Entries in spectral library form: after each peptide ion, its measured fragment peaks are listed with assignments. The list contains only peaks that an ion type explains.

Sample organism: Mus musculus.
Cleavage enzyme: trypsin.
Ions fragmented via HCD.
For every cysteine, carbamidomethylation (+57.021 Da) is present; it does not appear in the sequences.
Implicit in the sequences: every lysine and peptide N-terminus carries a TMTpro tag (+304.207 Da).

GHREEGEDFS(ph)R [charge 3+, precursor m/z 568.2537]
110.071 Th, 40 = immonium H
112.087 Th, 24 = immonium R-NH3
120.080 Th, 37 = immonium F
158.092 Th, 20 = y_1-NH3
175.118 Th, 43 = y_1
244.140 Th, 29 = y_2-H3PO4
319.688 Th, 69 = b_3-NH3^2+
328.201 Th, 37 = b_3^2+
362.236 Th, 39 = b_1
384.209 Th, 46 = b_4-NH3^2+
391.208 Th, 477 = y_3-H3PO4
448.730 Th, 32 = b_5-NH3^2+
457.243 Th, 47 = b_5^2+
506.234 Th, 68 = y_4-H3PO4
535.595 Th, 999 = p-H3PO4^3+
550.274 Th, 46 = b_7^2+
607.788 Th, 230 = b_8^2+
692.298 Th, 71 = y_6-H3PO4
821.340 Th, 50 = y_7-H3PO4
950.381 Th, 89 = y_8-H3PO4
How sure: firm, 99%

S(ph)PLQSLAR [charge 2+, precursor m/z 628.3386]
158.092 Th, 27 = y_1-NH3
175.119 Th, 138 = y_1
229.129 Th, 38 = y_2-NH3
246.156 Th, 27 = y_2
305.214 Th, 39 = whole tag
339.202 Th, 37 = internal-PLQ
359.240 Th, 25 = y_3
446.271 Th, 73 = y_4
557.303 Th, 21 = y_5-NH3
574.330 Th, 58 = y_5
579.351 Th, 999 = p-H3PO4^2+
584.371 Th, 44 = b_3-H3PO4
619.334 Th, 23 = p-H2O^2+
682.348 Th, 31 = b_3
687.413 Th, 22 = y_6
712.430 Th, 36 = b_4-H3PO4
766.455 Th, 37 = y_7-H2O
767.440 Th, 31 = y_7-NH3
784.466 Th, 552 = y_7
799.461 Th, 44 = b_5-H3PO4
879.427 Th, 22 = b_5-H2O
912.545 Th, 27 = b_6-H3PO4
How sure: firm, 99%

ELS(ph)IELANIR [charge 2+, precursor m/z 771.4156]
175.118 Th, 132 = y_1
288.202 Th, 29 = y_2
305.214 Th, 40 = whole tag
385.217 Th, 28 = y_3-NH3
402.244 Th, 27 = y_3
406.261 Th, 39 = a_1
434.256 Th, 150 = b_1
473.282 Th, 32 = y_4
547.340 Th, 48 = b_2
586.365 Th, 177 = y_5
616.361 Th, 100 = b_3-H3PO4
715.408 Th, 45 = y_6
722.426 Th, 999 = p-H3PO4^2+
729.444 Th, 27 = b_4-H3PO4
828.492 Th, 80 = y_7
858.486 Th, 129 = b_5-H3PO4
897.512 Th, 60 = y_8-H3PO4
956.461 Th, 37 = b_5
971.569 Th, 51 = b_6-H3PO4
1010.596 Th, 135 = y_9-H3PO4
How sure: firm, 99%

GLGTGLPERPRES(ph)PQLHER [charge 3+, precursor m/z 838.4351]
110.071 Th, 41 = immonium H
175.118 Th, 196 = y_1
305.213 Th, 35 = whole tag
362.236 Th, 46 = b_1
441.219 Th, 41 = y_3
593.347 Th, 45 = b_9^2+
690.407 Th, 40 = b_5
693.868 Th, 81 = y_11-H3PO4^2+
719.925 Th, 77 = b_11^2+
775.930 Th, 35 = b_12-NH3^2+
779.414 Th, 191 = y_6
784.448 Th, 44 = b_12^2+
803.492 Th, 80 = b_6
805.774 Th, 999 = p-H3PO4^3+
818.956 Th, 112 = b_13-H3PO4^2+
832.430 Th, 75 = p-H2O^3+
848.434 Th, 82 = y_7-H3PO4
977.478 Th, 62 = y_8-H3PO4
1230.623 Th, 45 = y_10-H3PO4
How sure: firm, 99%